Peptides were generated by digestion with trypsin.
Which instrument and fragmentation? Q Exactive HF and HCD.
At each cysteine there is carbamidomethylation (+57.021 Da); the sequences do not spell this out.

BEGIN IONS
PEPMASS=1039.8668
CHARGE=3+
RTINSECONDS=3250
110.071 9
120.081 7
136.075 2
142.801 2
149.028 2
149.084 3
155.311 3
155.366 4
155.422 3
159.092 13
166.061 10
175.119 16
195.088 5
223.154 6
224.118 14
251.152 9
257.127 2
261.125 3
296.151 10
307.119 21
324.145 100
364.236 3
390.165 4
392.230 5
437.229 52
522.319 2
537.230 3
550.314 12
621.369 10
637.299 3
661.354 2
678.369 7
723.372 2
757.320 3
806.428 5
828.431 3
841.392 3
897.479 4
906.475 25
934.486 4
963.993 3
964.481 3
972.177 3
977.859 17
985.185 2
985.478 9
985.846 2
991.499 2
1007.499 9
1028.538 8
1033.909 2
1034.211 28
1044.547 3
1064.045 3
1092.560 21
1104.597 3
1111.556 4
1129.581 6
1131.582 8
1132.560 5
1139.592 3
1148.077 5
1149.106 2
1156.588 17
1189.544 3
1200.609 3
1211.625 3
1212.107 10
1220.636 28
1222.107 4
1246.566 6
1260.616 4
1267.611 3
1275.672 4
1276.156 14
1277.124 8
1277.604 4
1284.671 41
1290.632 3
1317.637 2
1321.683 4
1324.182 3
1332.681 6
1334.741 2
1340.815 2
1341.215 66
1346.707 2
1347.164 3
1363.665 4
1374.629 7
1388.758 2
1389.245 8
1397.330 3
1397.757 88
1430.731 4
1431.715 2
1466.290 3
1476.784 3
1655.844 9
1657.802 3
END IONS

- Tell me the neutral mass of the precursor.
  The expression (m/z − 1.00728) × 3 evaluates to 3116.579 Da.

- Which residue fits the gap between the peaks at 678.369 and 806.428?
  Difference 128.059, in line with glutamine (Q) (residue mass 128.059).

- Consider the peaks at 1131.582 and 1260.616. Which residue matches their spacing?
  A difference of 129.034 is observed; it matches glutamate (E), residue mass 129.043.

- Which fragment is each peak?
  110.071	immonium H
120.081	immonium F
136.075	immonium Y
159.092	immonium W
175.119	y1
223.154	internal HL-CO
251.152	internal HL
257.127	internal QQ
296.151	a2
324.145	b2
364.236	internal HLL
437.229	b3
522.319	a4
550.314	b4
621.369	y5
661.354	b5-NH3
678.369	b5
723.372	b12-NH3++
806.428	b6
828.431	y14++
897.479	y7
906.475	y15++
934.486	b7
963.993	y16++
991.499	b8
1007.499	y17++
1028.538	b18-H2O++
1034.211	p-NH3+++
1044.547	y8
1064.045	y18++
1092.560	y19++
1104.597	b9
1131.582	y9
1148.077	y20-NH3++
1156.588	y20++
1211.625	y21-H2O++
1212.107	y21-NH3++
1220.636	y21++
1260.616	y10
1332.681	y23-NH3++
1430.731	y12
1655.844	y14

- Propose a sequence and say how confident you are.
  1) WHLLQQQGLSDRPQGLESFFEAYLVR | 99%

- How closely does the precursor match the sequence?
  The error is -1.5 ppm, given a calculated m/z of 1039.8683.

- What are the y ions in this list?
  y1, y5, y7, y8, y9, y10, y12, y14, y15, y16, y17, y18, y19, y20 and y21.